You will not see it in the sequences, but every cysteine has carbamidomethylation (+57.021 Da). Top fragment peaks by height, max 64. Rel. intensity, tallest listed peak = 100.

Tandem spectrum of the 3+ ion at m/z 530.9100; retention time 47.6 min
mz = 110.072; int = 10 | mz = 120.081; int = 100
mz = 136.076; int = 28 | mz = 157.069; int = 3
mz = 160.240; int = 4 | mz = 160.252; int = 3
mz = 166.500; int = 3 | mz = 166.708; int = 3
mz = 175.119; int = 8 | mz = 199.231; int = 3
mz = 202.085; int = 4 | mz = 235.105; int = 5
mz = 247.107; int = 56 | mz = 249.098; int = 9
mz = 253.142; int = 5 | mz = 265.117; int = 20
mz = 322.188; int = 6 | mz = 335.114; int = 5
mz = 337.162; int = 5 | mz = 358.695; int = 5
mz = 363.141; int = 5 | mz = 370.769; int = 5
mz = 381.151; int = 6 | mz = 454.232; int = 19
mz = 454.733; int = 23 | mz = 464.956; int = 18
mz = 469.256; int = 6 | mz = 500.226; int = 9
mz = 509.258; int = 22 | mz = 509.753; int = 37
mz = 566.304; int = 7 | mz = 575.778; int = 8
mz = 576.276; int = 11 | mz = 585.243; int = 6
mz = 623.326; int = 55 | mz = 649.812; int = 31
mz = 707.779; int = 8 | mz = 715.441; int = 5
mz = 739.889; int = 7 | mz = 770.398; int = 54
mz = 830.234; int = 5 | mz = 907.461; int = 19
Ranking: {"EYFDQHFGPFFR picked at isotope +1": "fairly high"}
Chemical formula: C78H96N18O19 | Calculated mass: 1588.7099 Da | Backbone bonds with an ion: 8 of 11 | Order taken from the database: E1-F3, D4-Q5
Fragment assignments:
110.072  H immonium
120.081  F immonium
136.076  Y immonium
175.119  y1
265.117  a2
322.188  y2
381.151  int DQH
454.232  y7++
454.733  y7++ isotope
469.256  y3
509.753  y8-NH3++
566.304  y4
575.778  y9++
576.276  y9++ isotope
623.326  y5
770.398  y6
907.461  y7

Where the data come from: Sample origin: Homo sapiens. Proteolysis was carried out with trypsin. Fragmentation technique: HCD.